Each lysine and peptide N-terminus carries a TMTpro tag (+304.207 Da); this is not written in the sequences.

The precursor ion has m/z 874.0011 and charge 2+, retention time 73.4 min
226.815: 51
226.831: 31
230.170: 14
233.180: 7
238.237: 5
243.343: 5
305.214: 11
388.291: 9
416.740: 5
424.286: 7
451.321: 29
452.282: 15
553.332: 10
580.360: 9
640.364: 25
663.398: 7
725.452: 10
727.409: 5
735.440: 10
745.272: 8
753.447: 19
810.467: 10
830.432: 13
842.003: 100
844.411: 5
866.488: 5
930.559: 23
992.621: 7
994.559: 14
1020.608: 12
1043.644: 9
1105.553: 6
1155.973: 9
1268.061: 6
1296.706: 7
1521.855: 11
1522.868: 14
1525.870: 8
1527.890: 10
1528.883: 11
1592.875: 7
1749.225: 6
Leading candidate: FTSIGPLM(+15.99)EK
Probability: 99%
Modified residues: oxidation on M8
Elemental formula: C67[13C]14H133N13[15N]4O22S
Monoisotopic mass: 1745.9883 Da
Error: -0.4 ppm
Share of listed intensity explained: 55%
Bonds covered: 8 of 9
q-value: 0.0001
Fragment assignments:
226.815: 51 (n/a)
226.831: 31 (n/a)
230.170: 14 (n/a)
233.180: 7 (n/a)
238.237: 5 (n/a)
243.343: 5 (n/a)
305.214: 11 (cleaved tag)
388.291: 9 (n/a)
416.740: 5 (n/a)
424.286: 7 (a(1))
451.321: 29 (y(1))
452.282: 15 (b(1))
553.332: 10 (b(2))
580.360: 9 (y(2))
640.364: 25 (b(3))
663.398: 7 (y(3)-CH4SO)
725.452: 10 (a(4))
727.409: 5 (y(3))
735.440: 10 (b(4)-H2O)
745.272: 8 (n/a)
753.447: 19 (b(4))
810.467: 10 (b(5))
830.432: 13 (n/a)
842.003: 100 (parent-CH4SO++)
844.411: 5 (n/a)
866.488: 5 (n/a)
930.559: 23 (y(6)-CH4SO)
992.621: 7 (n/a)
994.559: 14 (y(6))
1020.608: 12 (b(7))
1043.644: 9 (y(7)-CH4SO)
1105.553: 6 (n/a)
1155.973: 9 (n/a)
1268.061: 6 (n/a)
1296.706: 7 (n/a)
1521.855: 11 (n/a)
1522.868: 14 (n/a)
1525.870: 8 (n/a)
1527.890: 10 (n/a)
1528.883: 11 (n/a)
1592.875: 7 (n/a)
1749.225: 6 (n/a)

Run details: The peptides come from proteins digested with trypsin. The spectra were recorded on Orbitrap Fusion Lumos.